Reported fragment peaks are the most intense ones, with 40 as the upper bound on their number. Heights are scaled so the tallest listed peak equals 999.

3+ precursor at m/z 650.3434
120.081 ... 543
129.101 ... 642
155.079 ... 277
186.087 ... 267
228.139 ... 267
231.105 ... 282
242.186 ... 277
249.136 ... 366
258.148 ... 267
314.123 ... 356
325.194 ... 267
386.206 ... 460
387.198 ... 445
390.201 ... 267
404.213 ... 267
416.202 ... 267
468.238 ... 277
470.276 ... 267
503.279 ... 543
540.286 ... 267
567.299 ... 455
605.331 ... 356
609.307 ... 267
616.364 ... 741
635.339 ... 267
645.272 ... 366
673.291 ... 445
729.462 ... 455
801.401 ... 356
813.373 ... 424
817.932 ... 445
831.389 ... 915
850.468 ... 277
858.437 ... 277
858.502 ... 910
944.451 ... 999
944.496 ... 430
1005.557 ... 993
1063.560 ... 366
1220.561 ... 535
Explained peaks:
120.081 → imm. F
129.101 → y1-H2O
258.148 → y2-H2O
386.206 → y3-H2O
390.201 → internal LFE
404.213 → y3
416.202 → b3
503.279 → y4
616.364 → y5
729.462 → y6
813.373 → b7-H2O
831.389 → b7
858.502 → y7
944.451 → b8
1005.557 → y8
1220.561 → b10
Candidate: VC[Carbamidomethyl]RQEASLFELLVQEK [99%]
Mods: carbamidomethylation on C2
Elemental formula: C85H141N23O27S
Matched intensity: 54%
Bonds covered: 8 of 15
Residues the ladder does not order: V1-R3, Q4-S7, Q14-K16

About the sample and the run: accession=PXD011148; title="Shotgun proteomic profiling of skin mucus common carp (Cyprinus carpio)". Organism(s): Cyprinus carpio. Sample details: material: skin mucus; treatment: non-exposed control; group: non-exposed control. Enzymatic digestion was performed using trypsin. Which instrument? TripleTOF 5600.